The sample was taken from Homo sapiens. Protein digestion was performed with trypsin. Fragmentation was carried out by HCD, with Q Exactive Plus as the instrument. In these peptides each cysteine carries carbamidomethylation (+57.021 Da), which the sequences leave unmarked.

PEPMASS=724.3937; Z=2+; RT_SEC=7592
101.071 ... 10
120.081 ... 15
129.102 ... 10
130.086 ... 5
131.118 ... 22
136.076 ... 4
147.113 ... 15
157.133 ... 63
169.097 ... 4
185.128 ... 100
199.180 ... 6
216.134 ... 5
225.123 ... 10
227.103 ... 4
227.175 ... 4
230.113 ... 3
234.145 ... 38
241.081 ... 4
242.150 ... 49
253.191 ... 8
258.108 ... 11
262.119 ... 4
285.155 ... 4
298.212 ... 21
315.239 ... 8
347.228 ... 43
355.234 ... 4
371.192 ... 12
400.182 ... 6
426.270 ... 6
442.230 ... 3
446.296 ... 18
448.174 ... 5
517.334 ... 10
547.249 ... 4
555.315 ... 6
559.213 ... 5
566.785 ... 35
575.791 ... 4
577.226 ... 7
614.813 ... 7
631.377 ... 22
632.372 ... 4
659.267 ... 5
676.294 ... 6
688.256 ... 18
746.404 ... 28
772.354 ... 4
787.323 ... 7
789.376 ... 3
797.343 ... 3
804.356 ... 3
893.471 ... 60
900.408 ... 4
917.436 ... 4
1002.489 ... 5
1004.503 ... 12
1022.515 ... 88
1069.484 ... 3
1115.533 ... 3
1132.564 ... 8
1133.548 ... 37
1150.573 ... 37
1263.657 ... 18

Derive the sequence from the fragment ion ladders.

The 2+ precursor ion, m/z 724.3937, has neutral mass 1446.773 Da.

y ions, from the C-terminus, starting at water plus a proton (19.018):
y1 147.113: +128.095 = K
y2 234.145: +87.032 = S
y3 347.228: +113.083 = L/I
y4 446.296: +99.068 = V
y5 517.334: +71.038 = A
y6 631.377: +114.043 = N
y7 746.404: +115.027 = D
y8 893.471: +147.067 = F
y9 1022.515: +129.044 = E
y10 1150.573: +128.058 = Q
y11 1263.657: +113.084 = L/I
The gap from the last y ion to the whole peptide (MH+) is 184.12, which corresponds to maybe A + L/I; order not shown

b-ion series, N-terminus onward, starting at 1.007 (a proton):
b2 185.128: +184.121 = maybe A + L/I; order not shown
b3 298.212: +113.084 = L/I
b4 426.270: +128.058 = Q
b5 555.315: +129.045 = E
b 1002.489: +447.174 = residues left unassigned

These singly charged ions give only part of the sequence: (184.121 Da)LQEFDNAVLSK. L is written for L/I.

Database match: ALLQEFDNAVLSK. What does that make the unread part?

AL accounts for the 184.121 gap (calc. 184.121).
Calculated mass 1446.772 Da; observed 1446.773 Da.

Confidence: 99%
Interpreted peaks: 147.113 -> y1, 234.145 -> y2, 347.228 -> y3, 446.296 -> y4, 517.334 -> y5, 631.377 -> y6, 746.404 -> y7, 893.471 -> y8, 1022.515 -> y9, 1150.573 -> y10, 575.791 -> y10(2+), 1263.657 -> y11, 185.128 -> b2, 298.212 -> b3, 426.270 -> b4, 555.315 -> b5, 1002.489 -> b9, 129.102 -> y1-H2O, 130.086 -> y1-NH3, 216.134 -> y2-H2O, 1004.503 -> y9-H2O, 1132.564 -> y10-H2O, 1133.548 -> y10-NH3, 566.785 -> y10-H2O(2+), 157.133 -> a2, 199.180 -> int(LL-CO), 227.175 -> int(LL), 230.113 -> int(QE-CO), 242.150 -> int(LQ), 258.108 -> int(QE), 285.155 -> int(NAV), 355.234 -> int(LLQ), 371.192 -> int(LQE), 400.182 -> int(DNAV), 101.071 -> immonium Q, 120.081 -> immonium F